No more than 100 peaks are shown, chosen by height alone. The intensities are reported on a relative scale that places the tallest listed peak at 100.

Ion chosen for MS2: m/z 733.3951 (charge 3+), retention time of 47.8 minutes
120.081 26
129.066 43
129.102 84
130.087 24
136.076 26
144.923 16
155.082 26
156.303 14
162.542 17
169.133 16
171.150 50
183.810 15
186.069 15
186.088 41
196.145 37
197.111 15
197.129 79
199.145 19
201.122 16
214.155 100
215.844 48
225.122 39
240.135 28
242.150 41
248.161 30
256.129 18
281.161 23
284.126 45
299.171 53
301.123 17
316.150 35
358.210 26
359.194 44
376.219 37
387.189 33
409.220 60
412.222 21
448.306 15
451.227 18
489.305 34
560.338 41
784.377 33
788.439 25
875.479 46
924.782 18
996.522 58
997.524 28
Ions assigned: 248.161 y2 +TK, 376.219 y3 +Q, 489.305 y4 +I, 560.338 y5 +A, 788.439 y7 +DL, 875.479 y8 +S, 242.150 b2 +QI, 299.171 b3 +G, 129.102 y1-H2O, 130.087 y1-NH3, 358.210 y3-H2O, 359.194 y3-NH3, 225.122 b2-NH3, 281.161 b3-H2O, 409.220 b4-H2O, 214.155 a2, 284.126 internal PGE, 316.150 internal SVE, 387.189 internal SDLA, 412.222 internal PGEK
Call: QIGQPGEKGSVEISDLAIQTK
Probability: 0.90
Mods: none
Theoretical neutral mass: 2197.1590 Da
Matched intensity: 53%
Backbone bonds with an ion: 8 of 20
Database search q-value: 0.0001
Measured neutral mass: 2197.163 Da
Cleavage: one end was not made by the enzyme
Order not fixed by the main ion series: Q1-I2, Q4-I13, D15-L16, T20-K21

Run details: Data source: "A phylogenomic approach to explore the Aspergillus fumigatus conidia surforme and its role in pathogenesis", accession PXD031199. Experimental condition: material: conidial surface peptides (trypsin shaving); medium: potato dextrose agar. Proteins were cut into peptides with trypsin. Instrument = Q Exactive HF.